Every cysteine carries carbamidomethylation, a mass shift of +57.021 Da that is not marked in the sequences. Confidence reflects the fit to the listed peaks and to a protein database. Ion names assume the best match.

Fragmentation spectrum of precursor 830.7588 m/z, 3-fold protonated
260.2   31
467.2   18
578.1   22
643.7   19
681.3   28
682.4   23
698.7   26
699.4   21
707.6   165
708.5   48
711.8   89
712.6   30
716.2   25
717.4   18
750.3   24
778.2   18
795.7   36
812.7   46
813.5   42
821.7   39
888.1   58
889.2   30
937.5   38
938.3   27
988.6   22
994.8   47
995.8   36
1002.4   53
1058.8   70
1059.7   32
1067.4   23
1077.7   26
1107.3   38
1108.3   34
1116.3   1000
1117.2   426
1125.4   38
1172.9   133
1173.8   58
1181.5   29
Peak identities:
mz,ion
260.2,y2
707.6,y12(2+)
1067.4,y18(2+)
711.8,y18(3+)
1077.7,b9
888.1,b15(2+)
1116.3,b19(2+)
1172.9,b20(2+)
Peptide candidates:
- IEDYVVENDRRNSAIPMLDLK, probable
Mods: none
Molecular formula: C107H176N30O36S
Mass error: -1.5 ppm
Protein: 2,3,4,5-tetrahydropyridine-2,6-dicarboxylate N-acetyltransferase (dapH, O34981)
Position in protein: 68-88
Protein's organism: Bacillus subtilis
Observed mass: 2489.255 Da
Order not fixed by the main ion series: I1-D3, Y4-D9, R10-I15, P16-D19

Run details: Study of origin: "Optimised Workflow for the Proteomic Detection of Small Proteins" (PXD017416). Sample origin: Bacillus subtilis subsp. subtilis str. 168. Recorded for this sample: strain: 168 trp+; material: cells (intracellular proteins); extract: Lys-C digest; method: LTQ Orbitrap Elite, CID. Tandem mass spectra were obtained by CID. Fragments were measured at unit resolution, so match them within 0.5 m/z.